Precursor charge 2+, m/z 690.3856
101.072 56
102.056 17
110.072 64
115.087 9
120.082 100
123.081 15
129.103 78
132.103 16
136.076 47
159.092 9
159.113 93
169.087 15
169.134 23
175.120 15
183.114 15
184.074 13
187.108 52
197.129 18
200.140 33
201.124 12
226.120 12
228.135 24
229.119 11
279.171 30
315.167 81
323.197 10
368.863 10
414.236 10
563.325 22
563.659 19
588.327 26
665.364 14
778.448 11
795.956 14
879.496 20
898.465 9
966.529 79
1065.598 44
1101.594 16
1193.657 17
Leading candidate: SVQVSTLRTEFL
Match confidence: confident
Modified residues: none | Elemental formula: C61H102N16O20 | Calculated monoisotopic mass: 1378.7456 Da | Error: +8.0 ppm | Share of listed intensity explained: 63% | Bonds covered: 8 of 11 | Stretches of unproven order: S1-V2, R8-E10
Fragment assignments: 101.072 immonium Q, 102.056 immonium E, 120.082 immonium F, 132.103 y1+, 159.113 a2+, 187.108 b2+, 200.140 int VQ-CO, 228.135 int VQ, 279.171 y2+, 315.167 b3+, 414.236 b4+, 588.327 y10-H2O++, 665.364 y5+, 778.448 y6+, 879.496 y7+, 966.529 y8+, 1065.598 y9+, 1101.594 b10+, 1193.657 y10+

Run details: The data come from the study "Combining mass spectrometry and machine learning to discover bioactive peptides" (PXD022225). organism=Mus musculus. The peptides under study were measured in the absence of a protease digestion step. The data were collected using HCD fragmentation.